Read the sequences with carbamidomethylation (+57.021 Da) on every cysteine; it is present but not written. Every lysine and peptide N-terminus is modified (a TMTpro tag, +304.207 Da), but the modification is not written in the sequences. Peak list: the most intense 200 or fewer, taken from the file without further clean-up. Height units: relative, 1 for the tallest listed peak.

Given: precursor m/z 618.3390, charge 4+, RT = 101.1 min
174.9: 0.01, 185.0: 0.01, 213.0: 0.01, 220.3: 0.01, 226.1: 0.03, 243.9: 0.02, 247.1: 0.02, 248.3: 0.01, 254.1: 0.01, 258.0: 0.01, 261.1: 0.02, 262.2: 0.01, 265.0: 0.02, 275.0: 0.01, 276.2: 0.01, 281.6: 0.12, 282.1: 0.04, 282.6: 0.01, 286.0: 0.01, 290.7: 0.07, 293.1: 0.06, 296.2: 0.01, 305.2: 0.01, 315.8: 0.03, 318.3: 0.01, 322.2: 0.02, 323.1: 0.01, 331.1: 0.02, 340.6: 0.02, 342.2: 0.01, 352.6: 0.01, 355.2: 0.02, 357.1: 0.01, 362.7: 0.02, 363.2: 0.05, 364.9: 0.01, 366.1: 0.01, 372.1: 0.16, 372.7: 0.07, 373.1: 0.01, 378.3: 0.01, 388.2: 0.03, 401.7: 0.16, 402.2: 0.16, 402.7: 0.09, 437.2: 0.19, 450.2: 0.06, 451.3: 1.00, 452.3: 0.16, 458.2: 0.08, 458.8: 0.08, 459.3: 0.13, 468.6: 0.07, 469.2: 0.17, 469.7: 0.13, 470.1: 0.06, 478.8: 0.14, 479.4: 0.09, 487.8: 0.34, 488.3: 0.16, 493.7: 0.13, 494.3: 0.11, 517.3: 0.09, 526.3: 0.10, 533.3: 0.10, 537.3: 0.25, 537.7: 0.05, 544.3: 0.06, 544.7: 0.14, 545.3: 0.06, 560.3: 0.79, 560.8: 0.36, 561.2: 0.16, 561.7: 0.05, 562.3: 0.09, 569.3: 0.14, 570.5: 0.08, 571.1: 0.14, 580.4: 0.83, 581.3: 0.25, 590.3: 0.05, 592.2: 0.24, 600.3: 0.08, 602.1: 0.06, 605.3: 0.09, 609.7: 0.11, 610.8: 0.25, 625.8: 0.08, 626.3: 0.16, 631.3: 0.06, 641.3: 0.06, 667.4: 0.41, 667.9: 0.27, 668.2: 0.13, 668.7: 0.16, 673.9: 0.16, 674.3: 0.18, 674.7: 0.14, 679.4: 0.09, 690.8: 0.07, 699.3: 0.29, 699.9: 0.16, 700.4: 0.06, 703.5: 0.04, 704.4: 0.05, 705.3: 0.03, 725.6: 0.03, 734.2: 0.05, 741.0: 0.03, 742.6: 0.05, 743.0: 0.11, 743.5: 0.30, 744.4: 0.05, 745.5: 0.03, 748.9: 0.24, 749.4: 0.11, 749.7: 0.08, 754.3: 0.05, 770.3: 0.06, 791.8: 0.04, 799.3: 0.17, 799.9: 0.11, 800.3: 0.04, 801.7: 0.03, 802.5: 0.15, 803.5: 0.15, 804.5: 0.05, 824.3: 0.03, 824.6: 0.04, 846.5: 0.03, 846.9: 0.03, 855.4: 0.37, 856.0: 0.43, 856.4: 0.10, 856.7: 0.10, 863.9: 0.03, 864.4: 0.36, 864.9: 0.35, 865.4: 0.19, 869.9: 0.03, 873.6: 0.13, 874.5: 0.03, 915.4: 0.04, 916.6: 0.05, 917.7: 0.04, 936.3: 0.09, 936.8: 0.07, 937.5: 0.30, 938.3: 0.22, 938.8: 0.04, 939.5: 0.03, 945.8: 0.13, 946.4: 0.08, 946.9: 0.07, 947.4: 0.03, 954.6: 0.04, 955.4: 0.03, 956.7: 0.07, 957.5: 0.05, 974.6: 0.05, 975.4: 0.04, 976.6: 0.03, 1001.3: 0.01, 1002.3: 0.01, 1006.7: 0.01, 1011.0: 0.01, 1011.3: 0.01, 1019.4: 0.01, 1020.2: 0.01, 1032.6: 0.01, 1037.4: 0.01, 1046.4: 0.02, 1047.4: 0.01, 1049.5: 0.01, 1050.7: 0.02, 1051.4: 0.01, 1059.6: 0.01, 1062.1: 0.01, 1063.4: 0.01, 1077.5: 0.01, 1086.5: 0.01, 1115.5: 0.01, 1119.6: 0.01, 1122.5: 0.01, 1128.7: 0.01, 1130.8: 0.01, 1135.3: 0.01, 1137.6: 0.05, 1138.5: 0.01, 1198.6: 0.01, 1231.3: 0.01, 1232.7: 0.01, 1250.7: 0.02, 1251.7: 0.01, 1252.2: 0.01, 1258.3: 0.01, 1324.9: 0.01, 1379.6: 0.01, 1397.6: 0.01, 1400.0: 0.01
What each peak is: 451.3 y1, 452.3 y1+i, 487.8 b7²⁺, 517.3 b2, 537.3 y6²⁺, 560.3 b8-H2O²⁺, 569.3 b8²⁺, 580.4 y2, 581.3 y2+i, 610.8 y7²⁺, 626.3 b9²⁺, 667.4 y8²⁺, 699.3 b10²⁺, 743.0 b11²⁺, 743.5 y3, 744.4 y3+i, 748.9 y9²⁺, 799.3 y10²⁺, 802.5 b5, 864.4 b13²⁺, 873.6 b6, 874.5 b6+i, 946.4 b14²⁺, 974.6 b7, 975.4 b7+i, 1137.6 b8, 1138.5 b8+i, 1250.7 b9, 1251.7 b9+i
Top candidate: VLLDGATYLFSNEYEK (very high)
Intensity explained: 38% | Protein's organism: Streptomyces formicae | Observed mass: 2469.327 Da

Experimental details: Sample source (organism): Streptomyces formicae. Experimental condition: material: whole-cell biomass; medium: SFM agar; time: 5 days growth. Protease for the digest: trypsin. Run on Orbitrap Eclipse, fragmented with CID. The fragment scans are low resolution (about ±0.5 m/z).